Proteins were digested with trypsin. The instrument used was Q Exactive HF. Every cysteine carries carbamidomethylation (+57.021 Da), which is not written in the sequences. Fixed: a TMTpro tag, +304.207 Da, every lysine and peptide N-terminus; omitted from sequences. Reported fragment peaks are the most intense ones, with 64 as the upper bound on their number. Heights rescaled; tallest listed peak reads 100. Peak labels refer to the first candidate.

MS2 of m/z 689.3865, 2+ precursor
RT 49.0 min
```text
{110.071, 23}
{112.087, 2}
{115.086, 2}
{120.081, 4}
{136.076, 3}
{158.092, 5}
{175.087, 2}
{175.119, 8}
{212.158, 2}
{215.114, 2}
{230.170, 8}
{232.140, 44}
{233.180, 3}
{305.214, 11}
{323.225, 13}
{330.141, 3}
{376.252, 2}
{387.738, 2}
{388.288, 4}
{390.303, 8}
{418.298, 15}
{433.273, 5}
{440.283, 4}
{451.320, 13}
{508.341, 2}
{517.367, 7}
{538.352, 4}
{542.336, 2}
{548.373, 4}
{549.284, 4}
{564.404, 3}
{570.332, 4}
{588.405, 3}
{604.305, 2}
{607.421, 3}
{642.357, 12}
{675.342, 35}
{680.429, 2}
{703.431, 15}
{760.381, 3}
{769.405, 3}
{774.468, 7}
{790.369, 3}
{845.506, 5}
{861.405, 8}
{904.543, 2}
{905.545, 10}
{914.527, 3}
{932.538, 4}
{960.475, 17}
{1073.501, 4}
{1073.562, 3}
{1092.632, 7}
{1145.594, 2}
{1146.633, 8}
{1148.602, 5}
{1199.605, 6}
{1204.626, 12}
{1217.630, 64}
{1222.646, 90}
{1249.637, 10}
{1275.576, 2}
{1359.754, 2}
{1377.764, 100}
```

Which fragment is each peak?
precursor+: 1377.764
y2+: 232.140
y7+: 675.342
y10+: 960.475
b1+: 418.298
b4+: 703.431
whole tag: 305.214
y1+: 175.119
a1+: 390.303
b9+: 1146.633
y9+: 861.405
b2+: 517.367
b5+: 774.468
b6+: 845.506
y1-NH3+: 158.092
b7+: 932.538
b7-H2O+: 914.527
b3+: 588.405
y8+: 790.369
y3-NH3+: 330.141
y2-NH3+: 215.114
a7+: 904.543
imm R-NH3: 112.087
y6+: 604.305

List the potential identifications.
IVADAASVDGR [near certain, 99%]

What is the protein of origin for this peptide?
von Willebrand factor A domain-containing protein 8 (Vwa8, A0A0G2K3W1), residues 876 to 886.

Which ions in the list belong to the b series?
b1, b2, b3, b4, b5, b6, b7 and b9.

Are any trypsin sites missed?
None present.

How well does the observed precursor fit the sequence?
Theoretical m/z 689.3865; mass error 0.0 ppm.